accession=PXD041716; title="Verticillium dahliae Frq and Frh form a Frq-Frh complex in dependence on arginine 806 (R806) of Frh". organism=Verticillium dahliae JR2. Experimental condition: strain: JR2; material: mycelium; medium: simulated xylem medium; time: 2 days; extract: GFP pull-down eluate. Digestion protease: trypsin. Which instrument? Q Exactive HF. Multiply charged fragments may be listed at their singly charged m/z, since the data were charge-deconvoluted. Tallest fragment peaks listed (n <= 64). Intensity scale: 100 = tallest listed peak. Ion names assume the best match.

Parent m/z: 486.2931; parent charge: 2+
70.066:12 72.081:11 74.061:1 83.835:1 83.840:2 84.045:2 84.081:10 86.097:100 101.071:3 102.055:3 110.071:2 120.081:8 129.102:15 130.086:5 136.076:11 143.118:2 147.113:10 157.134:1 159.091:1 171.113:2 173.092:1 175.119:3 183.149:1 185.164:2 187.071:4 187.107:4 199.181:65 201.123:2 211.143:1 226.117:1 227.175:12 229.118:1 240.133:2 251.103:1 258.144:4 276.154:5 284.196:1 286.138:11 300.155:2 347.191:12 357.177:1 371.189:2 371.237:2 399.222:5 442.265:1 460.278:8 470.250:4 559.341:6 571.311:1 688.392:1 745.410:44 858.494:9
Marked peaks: 72.08 = imm V | 84.05 = imm E-H2O | 84.08 = imm K-NH3 | 86.10 = imm L/I | 102.06 = imm E | 129.10 = y1-H2O | 130.09 = y1-NH3 | 143.12 = int LG-CO | 147.11 = y1 | 171.11 = int LG | 187.07 = int GE | 199.18 = a2 | 201.12 = int EV-CO | 227.18 = b2 | 229.12 = int EV | 258.14 = y2-H2O | 276.15 = y2 | 284.20 = b3 | 286.14 = int GEV | 300.16 = int LGE | 347.19 = y3 | 399.22 = int LGEV | 442.27 = y4-H2O | 460.28 = y4 | 559.34 = y5 | 688.39 = y6 | 745.41 = y7 | 858.49 = y8
Peptide: LLGEVLAEK
Assignment confidence: very high, 99%
Not ruled out: n/a
PTMs: none
Formula: C44H78N10O14
Theoretical neutral mass: 970.5699 Da
Mass error: +1.8 ppm
Matched intensity: 84%
Backbone bonds with an ion: 8 of 8
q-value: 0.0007